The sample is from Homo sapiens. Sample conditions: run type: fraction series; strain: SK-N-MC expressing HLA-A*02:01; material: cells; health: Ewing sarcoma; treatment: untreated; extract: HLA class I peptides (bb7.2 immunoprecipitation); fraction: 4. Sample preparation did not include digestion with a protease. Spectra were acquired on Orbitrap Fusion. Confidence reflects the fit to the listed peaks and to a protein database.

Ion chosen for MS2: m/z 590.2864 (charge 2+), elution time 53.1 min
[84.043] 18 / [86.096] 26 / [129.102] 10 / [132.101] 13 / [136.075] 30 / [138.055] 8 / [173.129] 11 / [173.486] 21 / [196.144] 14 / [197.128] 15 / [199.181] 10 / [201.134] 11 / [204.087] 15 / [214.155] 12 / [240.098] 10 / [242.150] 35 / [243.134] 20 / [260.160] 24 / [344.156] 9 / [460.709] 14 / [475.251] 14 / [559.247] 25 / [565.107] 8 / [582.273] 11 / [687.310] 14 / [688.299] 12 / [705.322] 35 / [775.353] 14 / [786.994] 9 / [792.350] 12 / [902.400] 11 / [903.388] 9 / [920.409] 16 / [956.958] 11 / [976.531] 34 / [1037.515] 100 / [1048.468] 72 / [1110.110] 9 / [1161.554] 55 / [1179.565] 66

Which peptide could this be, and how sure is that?
QLYNGESQQL
P(correct): 0.99

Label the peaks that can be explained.
immonium E-18 (84.04), immonium L/I (86.10), y1 (132.10), immonium Y (136.08), a2 (214.16), b2 (242.15), y2-17 (243.13), y2 (260.16), internal SQQ (344.16), y4 (475.25), b5-17 (559.25), b6-18 (687.31), b6-17 (688.30), b6 (705.32), y7 (775.35), b7 (792.35), b8-18 (902.40), b8-17 (903.39), b8 (920.41), b9 (1048.47), precursor (1179.57)

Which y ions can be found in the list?
y1, y2, y4 and y7.

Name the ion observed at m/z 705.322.
Peak at m/z 705.322, assigned b6: the first 6 residues (QLYNGE), charge 1+.

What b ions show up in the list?
b2, b6, b7, b8 and b9.